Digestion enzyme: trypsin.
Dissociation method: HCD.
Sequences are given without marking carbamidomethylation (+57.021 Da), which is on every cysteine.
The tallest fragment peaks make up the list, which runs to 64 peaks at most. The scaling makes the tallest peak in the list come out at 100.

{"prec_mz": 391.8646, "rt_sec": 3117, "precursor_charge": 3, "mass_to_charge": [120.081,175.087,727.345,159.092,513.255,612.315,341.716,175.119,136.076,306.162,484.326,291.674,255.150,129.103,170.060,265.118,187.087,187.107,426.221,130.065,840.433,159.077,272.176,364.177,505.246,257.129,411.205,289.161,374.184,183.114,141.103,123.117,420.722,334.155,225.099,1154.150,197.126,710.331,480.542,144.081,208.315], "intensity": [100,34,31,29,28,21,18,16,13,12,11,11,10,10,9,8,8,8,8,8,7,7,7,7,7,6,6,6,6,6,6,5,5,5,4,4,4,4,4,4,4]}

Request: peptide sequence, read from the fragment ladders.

At charge 3+, a precursor m/z of 391.8646 gives a neutral mass of 1172.572 Da.

y series, read from the C-terminus, beginning at water plus a proton (19.018):
y1 175.119: +156.101 = R
y2 289.161: +114.042 = N
y3 426.221: +137.060 = H
y4 513.255: +87.034 = S
y5 612.315: +99.060 = V
y6 727.345: +115.030 = D
y7 840.433: +113.088 = L/I
The whole peptide (MH+) lies 333.15 above the last y ion, matching a gap consistent with F + W

These singly charged ions give only part of the sequence: [333.15]LDVSHNR. Leu and Ile weigh the same, so both are written L.

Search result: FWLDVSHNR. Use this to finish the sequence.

333.15 = FW (calculated 333.148)
Total: 1172.573 Da calculated, 1172.572 Da from the precursor.

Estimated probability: 0.99
Interpreted peaks:
Imm-F	120.08
Imm-W	159.09
y1	175.12
int. VS	187.11
int. SH	225.10
y4^2+	257.13
y2	289.16
a2	306.16
b2	334.16
y6^2+	364.18
y7^2+	420.72
y3	426.22
y8-NH3^2+	505.25
y4	513.26
y5	612.32
y6-NH3	710.33
y6	727.35
y7	840.43